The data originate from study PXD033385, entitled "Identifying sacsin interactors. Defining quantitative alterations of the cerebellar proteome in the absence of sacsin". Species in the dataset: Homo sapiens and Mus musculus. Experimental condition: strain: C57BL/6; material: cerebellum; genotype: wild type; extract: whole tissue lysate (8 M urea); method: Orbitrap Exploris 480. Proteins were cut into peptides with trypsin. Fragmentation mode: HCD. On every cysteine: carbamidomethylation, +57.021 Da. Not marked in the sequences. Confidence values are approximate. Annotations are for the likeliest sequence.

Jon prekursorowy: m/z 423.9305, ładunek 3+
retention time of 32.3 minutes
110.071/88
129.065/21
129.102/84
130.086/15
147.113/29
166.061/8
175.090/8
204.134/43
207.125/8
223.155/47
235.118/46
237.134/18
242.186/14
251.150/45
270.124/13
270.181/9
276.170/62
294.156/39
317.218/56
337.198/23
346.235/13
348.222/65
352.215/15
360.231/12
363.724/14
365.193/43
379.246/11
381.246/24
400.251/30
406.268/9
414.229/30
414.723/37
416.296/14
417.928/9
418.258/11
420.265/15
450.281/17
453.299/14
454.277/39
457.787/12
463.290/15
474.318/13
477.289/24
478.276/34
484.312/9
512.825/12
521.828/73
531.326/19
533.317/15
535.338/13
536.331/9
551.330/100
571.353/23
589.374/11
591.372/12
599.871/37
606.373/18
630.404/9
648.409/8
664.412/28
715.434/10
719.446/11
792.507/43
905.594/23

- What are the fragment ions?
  [(147.113, "y1 +K"), (204.134, "y2 +G"), (317.218, "y3 +L"), (454.277, "y4 +H"), (551.330, "y5 +P"), (276.170, "y5(2+)"), (664.412, "y6 +L"), (792.507, "y7 +K"), (905.594, "y8 +I"), (453.299, "y8(2+)"), (521.828, "y9(2+) +H"), (348.222, "y9(3+)"), (381.246, "y10(3+) +V"), (599.871, "y11(2+) +G"), (400.251, "y11(3+)"), (129.065, "b2 +AG"), (365.193, "b4 +VH"), (478.276, "b5 +I"), (606.373, "b6 +K"), (360.231, "b7(2+) +L"), (477.289, "b9(2+) +PH"), (129.102, "y1-18"), (130.086, "y1-17"), (337.198, "a4"), (450.281, "a5"), (417.928, "precursor-18(3+)"), (418.258, "precursor-17(3+)"), (207.125, "internal-PH-28"), (223.155, "internal-HI-28"), (235.118, "internal-PH"), (237.134, "internal-VH"), (242.186, "internal-IK"), (251.150, "internal-HI"), (294.156, "internal-GVH"), (379.246, "internal-HIK"), (110.071, "imm(H)")]

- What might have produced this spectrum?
  AGVHIKLPHLGK
Estimated confidence: near certain